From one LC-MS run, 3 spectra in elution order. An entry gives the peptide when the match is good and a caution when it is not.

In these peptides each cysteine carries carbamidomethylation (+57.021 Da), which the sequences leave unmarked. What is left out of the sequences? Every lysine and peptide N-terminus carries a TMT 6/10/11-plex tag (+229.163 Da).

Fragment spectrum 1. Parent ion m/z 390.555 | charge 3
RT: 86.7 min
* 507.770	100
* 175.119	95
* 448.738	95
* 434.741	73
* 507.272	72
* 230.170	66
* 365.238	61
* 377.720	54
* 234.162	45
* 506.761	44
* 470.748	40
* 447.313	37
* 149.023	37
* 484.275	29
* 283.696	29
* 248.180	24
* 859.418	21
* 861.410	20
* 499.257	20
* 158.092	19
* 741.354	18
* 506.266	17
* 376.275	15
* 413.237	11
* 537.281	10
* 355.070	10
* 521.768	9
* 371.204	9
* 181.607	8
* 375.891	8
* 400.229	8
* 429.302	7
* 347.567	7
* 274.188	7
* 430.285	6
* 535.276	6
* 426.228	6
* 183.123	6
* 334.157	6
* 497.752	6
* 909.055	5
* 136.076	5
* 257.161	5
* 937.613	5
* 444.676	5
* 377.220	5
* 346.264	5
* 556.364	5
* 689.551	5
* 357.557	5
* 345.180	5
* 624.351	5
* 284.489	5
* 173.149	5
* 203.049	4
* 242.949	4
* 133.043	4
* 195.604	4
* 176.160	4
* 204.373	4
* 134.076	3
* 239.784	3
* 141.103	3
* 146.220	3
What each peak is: -
First choice: unknown

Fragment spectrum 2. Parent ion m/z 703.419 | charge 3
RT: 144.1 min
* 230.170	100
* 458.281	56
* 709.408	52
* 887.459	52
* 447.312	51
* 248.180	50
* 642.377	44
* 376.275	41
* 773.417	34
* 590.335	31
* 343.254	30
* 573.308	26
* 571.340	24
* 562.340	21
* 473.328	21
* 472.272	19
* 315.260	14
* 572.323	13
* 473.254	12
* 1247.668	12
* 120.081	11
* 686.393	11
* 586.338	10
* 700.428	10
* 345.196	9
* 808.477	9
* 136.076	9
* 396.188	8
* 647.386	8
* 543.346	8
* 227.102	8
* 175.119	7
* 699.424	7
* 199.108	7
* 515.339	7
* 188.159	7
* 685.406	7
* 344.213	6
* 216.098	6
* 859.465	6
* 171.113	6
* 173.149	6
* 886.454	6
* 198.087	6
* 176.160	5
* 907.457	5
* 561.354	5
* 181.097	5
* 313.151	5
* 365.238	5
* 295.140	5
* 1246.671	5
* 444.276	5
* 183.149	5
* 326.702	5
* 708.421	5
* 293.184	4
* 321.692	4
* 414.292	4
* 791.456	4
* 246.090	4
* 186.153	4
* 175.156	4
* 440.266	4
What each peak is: -
First choice: not identified

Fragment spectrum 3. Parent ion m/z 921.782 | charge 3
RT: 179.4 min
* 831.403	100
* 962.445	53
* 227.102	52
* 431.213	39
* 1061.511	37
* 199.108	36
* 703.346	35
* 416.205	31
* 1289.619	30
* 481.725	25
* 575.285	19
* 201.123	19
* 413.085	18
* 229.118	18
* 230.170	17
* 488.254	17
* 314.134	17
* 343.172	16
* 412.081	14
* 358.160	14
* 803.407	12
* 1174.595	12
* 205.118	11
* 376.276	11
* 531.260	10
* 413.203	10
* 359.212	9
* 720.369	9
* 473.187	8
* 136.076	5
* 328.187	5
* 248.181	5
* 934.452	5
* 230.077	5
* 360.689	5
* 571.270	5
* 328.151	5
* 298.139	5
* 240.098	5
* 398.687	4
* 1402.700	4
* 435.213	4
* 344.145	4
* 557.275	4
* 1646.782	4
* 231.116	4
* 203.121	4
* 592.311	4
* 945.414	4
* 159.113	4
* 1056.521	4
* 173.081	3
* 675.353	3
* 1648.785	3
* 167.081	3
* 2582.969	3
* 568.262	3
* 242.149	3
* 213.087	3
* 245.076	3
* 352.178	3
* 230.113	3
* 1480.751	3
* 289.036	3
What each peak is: -
First choice: no reliable match

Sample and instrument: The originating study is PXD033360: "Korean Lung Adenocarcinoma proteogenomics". Species sampled: Homo sapiens. Sample conditions: material: lung tissue; clinical group: never-smoker lung adenocarcinoma without EGFR or ALK alteration; extract: tryptic peptides, high-pH reversed-phase fraction, global proteome; fraction: 24. The peptides come from proteins digested with trypsin. Precursors were fragmented using HCD; instrument: Q Exactive.